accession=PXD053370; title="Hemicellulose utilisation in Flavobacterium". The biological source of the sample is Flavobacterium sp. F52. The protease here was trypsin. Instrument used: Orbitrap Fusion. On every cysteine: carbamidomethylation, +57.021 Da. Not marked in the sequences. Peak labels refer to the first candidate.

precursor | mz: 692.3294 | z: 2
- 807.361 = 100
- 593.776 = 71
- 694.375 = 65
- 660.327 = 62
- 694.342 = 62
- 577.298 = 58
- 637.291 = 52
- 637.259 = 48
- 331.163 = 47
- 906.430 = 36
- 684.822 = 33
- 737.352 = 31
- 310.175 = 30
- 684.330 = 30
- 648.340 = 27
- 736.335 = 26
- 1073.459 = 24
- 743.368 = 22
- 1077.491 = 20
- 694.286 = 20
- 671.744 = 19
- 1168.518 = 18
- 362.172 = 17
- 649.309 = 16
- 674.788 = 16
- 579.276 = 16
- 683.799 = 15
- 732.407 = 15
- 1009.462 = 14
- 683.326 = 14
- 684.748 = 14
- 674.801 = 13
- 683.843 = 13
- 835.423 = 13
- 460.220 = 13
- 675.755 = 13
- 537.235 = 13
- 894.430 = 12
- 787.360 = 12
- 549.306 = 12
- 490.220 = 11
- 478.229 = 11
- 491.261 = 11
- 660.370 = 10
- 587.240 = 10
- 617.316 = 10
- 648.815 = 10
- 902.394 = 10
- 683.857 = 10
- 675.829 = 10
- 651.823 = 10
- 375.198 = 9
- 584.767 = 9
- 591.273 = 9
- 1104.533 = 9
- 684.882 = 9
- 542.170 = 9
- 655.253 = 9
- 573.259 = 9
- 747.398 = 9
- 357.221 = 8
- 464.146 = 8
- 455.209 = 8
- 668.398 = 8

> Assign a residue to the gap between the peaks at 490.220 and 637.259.
Gap of 147.039 observed, consistent with residue mass 147.035 for methionine (M) with oxidation.

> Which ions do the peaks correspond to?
{"375.198": "y3 +EAR", "490.220": "y4 +D", "637.259": "y5 +M[Oxidation]", "736.335": "y6 +V", "807.361": "y7 +A", "906.430": "y8 +V", "1168.518": "y10 +DF", "584.767": "y10²⁺", "648.815": "y11²⁺ +K", "331.163": "b3 +SKD", "478.229": "b4 +F", "577.298": "b5 +V", "648.340": "b6 +A", "747.398": "b7 +V", "894.430": "b8 +M[Oxidation]", "1009.462": "b9 +D", "573.259": "y5-CH4SO", "743.368": "y7-CH4SO", "1104.533": "y10-CH4SO", "460.220": "b4-H2O", "660.327": "parent-CH4SO²⁺", "683.326": "parent-H2O²⁺", "362.172": "DFV internal"}

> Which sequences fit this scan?
  SKDFVAVM[Oxidation]DEAR (99%)

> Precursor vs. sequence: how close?
The calculated m/z comes out at 692.3323, for an error of -4.2 ppm.

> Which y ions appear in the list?
y3, y4, y5, y6, y7, y8, y10 and y11.

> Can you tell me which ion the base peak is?
m/z 807.361 is y7: the last 7 residues (AVMDEAR), charge 1+.

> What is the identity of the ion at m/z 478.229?
m/z 478.229 is labelled b4, which refers to the first 4 residues (SKDF), charge 1+.